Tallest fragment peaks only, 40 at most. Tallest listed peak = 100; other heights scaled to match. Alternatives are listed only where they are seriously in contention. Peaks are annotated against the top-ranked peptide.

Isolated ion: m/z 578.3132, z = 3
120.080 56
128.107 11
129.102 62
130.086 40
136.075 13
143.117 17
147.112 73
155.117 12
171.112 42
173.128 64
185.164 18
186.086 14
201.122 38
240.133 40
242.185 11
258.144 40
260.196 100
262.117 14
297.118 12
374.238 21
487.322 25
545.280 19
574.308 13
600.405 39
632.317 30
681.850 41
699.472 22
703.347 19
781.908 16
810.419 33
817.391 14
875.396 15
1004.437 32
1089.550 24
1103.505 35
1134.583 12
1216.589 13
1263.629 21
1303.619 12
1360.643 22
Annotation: 147.112 y1 +K | 260.196 y2 +L | 1134.583 y9 | 1263.629 y10 +E | 632.317 y10²⁺ | 681.850 y11²⁺ +V | 781.908 y13²⁺ +SL | 810.419 y14²⁺ +G | 171.112 b2 +LG | 258.144 b3 +S | 129.102 y1-H2O | 130.086 y1-NH3 | 242.185 y2-H2O | 240.133 b3-H2O | 143.117 a2 | 173.128 SL-CO internal | 201.122 SL internal | 120.080 Imm-F
First choice: LGSLVENNERVFDLK [0.99]
Mods: none | Monoisotopic mass: 1731.9155 Da | Precursor error: +1.3 ppm | Intensity explained: 64% | Bond coverage: 8 of 14 | Protein match: Eukaryotic translation initiation factor 3 subunit C (EIF3C, A0A671YKL5) | Location: 861-875 | Organism: Sparus aurata | Stretches of unproven order: N7-D13

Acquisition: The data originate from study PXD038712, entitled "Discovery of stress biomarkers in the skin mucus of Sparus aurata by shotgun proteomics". Organism: Sparus aurata. Sample conditions: material: skin mucus; treatment: hypoxia. Proteins were cut into peptides with trypsin. Instrument = Q Exactive.